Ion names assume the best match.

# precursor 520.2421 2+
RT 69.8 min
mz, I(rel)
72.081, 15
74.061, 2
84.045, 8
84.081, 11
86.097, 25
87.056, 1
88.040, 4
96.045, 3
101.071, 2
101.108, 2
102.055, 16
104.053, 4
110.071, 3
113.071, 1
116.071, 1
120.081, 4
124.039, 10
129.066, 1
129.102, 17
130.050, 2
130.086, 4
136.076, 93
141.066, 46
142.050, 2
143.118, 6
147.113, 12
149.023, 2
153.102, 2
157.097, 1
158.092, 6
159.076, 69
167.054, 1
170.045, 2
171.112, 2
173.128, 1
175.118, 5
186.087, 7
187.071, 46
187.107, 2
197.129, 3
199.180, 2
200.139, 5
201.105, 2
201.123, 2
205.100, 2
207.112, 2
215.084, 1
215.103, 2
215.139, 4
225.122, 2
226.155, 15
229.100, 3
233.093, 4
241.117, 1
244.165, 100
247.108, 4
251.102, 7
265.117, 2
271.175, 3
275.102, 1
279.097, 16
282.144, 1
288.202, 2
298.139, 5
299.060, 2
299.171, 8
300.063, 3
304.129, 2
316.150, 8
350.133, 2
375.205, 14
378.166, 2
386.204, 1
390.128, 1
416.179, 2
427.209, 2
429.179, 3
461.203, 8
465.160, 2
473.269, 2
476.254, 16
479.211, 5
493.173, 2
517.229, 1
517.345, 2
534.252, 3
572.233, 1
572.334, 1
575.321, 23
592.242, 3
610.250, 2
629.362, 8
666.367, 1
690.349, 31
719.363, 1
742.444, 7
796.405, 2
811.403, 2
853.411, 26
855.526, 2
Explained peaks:
  147.113 y1 +K
  244.165 y2 +P
  375.205 y3 +M
  476.254 y4 +T
  575.321 y5 +V
  690.349 y6 +D
  853.411 y7 +Y
  427.209 y7++
  187.071 b2 +GE
  350.133 b3 +Y
  465.160 b4 +D
  129.102 y1-H2O
  130.086 y1-NH3
  226.155 y2-H2O
  159.076 a2
  173.128 internal VT-CO
  187.107 internal DV-CO
  201.105 internal MP-CO
  201.123 internal VT
  205.100 internal TM-CO
  215.084 internal TM-H2O
  215.103 internal DV
  229.100 internal MP
  233.093 internal TM
  251.102 internal YD-CO
  279.097 internal YD
  298.139 internal DVT-H2O
  316.150 internal DVT
  378.166 internal YDV
  479.211 internal YDVT
  72.081 Imm-V
  74.061 Imm-T
  84.045 Imm-E-H2O
  84.081 Imm-K-NH3
  88.040 Imm-D
  101.108 Imm-K
  102.055 Imm-E
  104.053 Imm-M
  136.076 Imm-Y
Possible peptides:
1. GEYDVTMPK (0.99)
PTMs: none; Calculated mass: 1038.4692 Da; Explained intensity: 71%; Bond coverage: 7 of 8; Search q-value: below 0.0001; Observed mass: 1038.470 Da; Residues the ladder does not order: G1-E2

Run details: The study covers Homo sapiens and Mus musculus. Proteolytic enzyme: trypsin. The peptides were measured on Q Exactive.